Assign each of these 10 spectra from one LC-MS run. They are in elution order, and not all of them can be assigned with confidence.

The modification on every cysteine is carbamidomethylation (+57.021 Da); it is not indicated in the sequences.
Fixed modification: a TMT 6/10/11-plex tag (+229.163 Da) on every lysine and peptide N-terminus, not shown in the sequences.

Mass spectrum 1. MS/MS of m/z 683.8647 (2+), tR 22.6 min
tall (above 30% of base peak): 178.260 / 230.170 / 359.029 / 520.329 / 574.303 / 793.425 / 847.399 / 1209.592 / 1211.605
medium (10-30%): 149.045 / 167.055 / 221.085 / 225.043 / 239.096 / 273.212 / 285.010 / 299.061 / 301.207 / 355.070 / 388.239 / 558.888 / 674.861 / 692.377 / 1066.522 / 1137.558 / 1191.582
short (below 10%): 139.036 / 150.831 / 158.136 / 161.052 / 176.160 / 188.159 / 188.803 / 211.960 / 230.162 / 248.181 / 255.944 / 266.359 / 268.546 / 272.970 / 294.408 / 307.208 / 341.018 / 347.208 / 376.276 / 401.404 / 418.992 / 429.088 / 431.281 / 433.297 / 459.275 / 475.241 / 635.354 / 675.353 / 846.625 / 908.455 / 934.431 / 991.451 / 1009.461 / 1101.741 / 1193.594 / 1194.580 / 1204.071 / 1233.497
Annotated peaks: 376.276 (y1); 433.297 (y2); 1066.522 (y8); 301.207 (b1); 388.239 (b2); 934.431 (b7); 991.451 (b8); 273.212 (a1); 674.861 (parent-H2O²⁺); 675.353 (parent-NH3²⁺); 230.170 (tag ion)
Peptide: ASSDDTQGK
ID confidence: very low

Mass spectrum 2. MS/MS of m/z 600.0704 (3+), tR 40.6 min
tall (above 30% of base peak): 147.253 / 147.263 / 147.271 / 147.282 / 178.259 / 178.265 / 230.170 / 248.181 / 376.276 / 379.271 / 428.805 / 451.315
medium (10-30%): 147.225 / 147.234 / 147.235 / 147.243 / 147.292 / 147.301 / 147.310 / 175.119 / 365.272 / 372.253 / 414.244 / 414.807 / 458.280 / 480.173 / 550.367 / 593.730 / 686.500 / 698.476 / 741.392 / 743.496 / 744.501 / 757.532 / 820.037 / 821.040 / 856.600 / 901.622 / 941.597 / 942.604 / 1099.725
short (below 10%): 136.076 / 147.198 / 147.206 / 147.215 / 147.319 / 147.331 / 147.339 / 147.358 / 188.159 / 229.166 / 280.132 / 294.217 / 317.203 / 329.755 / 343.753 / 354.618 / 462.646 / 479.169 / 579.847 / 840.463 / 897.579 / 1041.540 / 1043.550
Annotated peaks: none
Peptide: not identified

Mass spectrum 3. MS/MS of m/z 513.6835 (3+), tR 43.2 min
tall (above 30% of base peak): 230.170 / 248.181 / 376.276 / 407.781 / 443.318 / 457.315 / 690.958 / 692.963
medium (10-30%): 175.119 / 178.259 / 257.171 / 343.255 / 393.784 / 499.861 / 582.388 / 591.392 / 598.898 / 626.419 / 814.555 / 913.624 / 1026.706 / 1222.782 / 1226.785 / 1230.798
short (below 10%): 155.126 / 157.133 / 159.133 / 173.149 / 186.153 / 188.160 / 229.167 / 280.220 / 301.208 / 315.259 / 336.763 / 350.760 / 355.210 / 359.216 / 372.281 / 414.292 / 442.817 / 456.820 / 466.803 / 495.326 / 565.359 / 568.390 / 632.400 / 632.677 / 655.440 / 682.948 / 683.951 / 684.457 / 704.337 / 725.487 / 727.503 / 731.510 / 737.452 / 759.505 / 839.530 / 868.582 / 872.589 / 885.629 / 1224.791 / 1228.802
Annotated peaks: 376.276 (y1); 257.171 (y2²⁺); 626.419 (y3); 725.487 (y4); 839.530 (y5); 598.898 (y6²⁺); 343.255 (b1); 350.760 (b2²⁺); 814.555 (b3); 407.781 (b3²⁺); 913.624 (b4); 457.315 (b4²⁺); 1026.706 (b5); 582.388 (b6²⁺); 495.326 (y2-H2O); 315.259 (a1); 885.629 (a4); 684.457 (KNVI internal); 230.170 (tag ion)
Peptide: LKNVIHK
ID confidence: very high
Elemental formula: C63[13C]12H130N15[15N]3O15
Precursor error: +0.7 ppm
Cleavages seen: 6 of 6
Source protein: Eukaryotic translation initiation factor 3 subunit B (Eif3b, A0A3L7HQ14)
Protein positions: 190-196
Organism: Cricetulus griseus

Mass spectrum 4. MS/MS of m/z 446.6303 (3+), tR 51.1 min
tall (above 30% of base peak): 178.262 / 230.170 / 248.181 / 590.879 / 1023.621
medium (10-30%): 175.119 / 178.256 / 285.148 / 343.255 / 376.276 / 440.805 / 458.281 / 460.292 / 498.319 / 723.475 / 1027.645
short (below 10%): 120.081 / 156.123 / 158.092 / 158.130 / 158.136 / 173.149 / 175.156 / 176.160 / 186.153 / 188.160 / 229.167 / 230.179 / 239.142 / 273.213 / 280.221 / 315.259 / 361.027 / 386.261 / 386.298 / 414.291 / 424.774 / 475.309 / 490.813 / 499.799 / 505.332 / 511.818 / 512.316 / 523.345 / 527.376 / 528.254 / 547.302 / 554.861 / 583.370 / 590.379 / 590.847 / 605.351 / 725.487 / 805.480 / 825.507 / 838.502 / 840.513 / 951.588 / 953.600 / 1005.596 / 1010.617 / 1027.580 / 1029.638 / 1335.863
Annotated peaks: none
Peptide: no peptide assigned

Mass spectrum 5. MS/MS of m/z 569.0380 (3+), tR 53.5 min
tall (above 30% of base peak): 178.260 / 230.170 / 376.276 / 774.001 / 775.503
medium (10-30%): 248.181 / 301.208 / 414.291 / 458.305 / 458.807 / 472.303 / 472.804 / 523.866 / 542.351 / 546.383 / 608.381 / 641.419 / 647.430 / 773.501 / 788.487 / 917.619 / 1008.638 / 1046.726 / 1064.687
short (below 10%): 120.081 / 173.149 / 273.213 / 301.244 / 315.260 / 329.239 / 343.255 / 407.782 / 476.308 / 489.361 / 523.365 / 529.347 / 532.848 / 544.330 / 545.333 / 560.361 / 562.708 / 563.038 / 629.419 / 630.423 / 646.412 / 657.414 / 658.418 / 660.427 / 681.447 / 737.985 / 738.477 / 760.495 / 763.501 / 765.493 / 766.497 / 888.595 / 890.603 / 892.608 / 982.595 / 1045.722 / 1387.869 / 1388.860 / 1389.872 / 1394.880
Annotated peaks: none
Peptide: not identified

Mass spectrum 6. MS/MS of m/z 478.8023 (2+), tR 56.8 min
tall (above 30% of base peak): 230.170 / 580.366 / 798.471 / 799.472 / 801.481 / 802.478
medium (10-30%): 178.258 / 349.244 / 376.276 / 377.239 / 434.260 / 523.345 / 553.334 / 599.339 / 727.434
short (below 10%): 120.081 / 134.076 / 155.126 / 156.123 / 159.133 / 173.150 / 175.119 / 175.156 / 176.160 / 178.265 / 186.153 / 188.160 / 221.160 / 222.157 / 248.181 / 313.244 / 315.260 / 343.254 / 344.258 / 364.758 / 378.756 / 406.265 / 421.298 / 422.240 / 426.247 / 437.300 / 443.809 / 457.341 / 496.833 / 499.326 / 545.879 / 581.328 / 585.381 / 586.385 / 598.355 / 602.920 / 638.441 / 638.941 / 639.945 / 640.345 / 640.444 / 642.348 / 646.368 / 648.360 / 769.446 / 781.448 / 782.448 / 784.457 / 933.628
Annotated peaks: none
Peptide: no reliable match

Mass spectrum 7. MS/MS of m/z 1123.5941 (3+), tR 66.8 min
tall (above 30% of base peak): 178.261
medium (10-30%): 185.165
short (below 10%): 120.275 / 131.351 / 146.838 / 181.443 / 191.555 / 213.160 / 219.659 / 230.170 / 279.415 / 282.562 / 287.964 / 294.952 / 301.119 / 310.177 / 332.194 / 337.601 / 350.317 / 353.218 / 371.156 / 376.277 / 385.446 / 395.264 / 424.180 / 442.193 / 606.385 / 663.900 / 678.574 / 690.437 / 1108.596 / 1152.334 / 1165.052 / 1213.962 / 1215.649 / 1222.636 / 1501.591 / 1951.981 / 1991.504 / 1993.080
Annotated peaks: none
Peptide: unknown

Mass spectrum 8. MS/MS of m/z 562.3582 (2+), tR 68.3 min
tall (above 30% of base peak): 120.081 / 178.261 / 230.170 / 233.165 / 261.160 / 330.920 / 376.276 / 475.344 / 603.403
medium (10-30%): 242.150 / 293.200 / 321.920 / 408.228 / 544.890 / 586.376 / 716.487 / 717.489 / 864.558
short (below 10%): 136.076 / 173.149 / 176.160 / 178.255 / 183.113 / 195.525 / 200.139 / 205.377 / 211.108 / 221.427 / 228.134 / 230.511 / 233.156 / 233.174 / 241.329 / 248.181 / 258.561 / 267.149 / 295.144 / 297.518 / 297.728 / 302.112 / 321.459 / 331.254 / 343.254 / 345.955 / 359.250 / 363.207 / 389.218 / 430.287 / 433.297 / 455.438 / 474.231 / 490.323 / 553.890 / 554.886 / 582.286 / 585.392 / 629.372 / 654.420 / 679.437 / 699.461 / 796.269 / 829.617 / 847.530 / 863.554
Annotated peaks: none
Peptide: unknown

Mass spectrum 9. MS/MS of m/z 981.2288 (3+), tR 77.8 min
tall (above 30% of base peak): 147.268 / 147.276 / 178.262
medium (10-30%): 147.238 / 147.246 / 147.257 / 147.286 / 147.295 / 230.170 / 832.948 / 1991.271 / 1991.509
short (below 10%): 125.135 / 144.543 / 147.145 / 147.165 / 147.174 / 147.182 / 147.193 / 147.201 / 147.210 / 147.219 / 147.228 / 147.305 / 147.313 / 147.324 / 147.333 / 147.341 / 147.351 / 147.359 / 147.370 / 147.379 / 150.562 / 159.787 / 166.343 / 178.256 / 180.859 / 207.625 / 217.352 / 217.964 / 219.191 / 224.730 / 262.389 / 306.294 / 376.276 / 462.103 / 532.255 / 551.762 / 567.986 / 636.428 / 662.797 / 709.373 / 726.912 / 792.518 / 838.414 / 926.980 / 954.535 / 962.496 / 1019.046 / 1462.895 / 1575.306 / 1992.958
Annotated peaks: 376.276 (y1); 636.428 (y3); 792.518 (y5); 709.373 (b5); 838.414 (b6); 726.912 (b10²⁺); 832.948 (b12²⁺); 926.980 (b14²⁺); 962.496 (b15²⁺); 1019.046 (b16²⁺); 230.170 (tag ion)
Peptide: YSSAAEAVSKPDGMAILGVFLK
ID confidence: high
Elemental formula: C126[13C]12H224N27[15N]3O37S
Precursor error: +1.5 ppm
Cleavages seen: 10 of 21

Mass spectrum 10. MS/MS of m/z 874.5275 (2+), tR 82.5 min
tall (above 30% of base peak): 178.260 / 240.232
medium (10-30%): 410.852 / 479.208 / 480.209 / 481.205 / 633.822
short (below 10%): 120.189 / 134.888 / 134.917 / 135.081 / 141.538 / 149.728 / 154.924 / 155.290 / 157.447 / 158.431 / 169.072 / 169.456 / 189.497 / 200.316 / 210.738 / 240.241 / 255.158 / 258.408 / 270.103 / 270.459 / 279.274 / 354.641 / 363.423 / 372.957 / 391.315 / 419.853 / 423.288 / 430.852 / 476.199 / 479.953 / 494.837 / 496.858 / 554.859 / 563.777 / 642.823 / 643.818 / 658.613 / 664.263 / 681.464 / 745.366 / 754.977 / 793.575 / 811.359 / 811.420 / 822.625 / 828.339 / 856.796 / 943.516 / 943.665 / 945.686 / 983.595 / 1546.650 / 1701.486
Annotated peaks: none
Peptide: not identified

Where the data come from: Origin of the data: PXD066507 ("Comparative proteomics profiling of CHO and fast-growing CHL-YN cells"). Sample: Cricetulus griseus. Sample conditions: tmt channels: CHO-K1-IgG cells, CHL-YN-IgG cells, lung tissue (triplicates); fraction: 23. Protein cleavage by trypsin. Spectra from Orbitrap Fusion Lumos, fragmentation method HCD.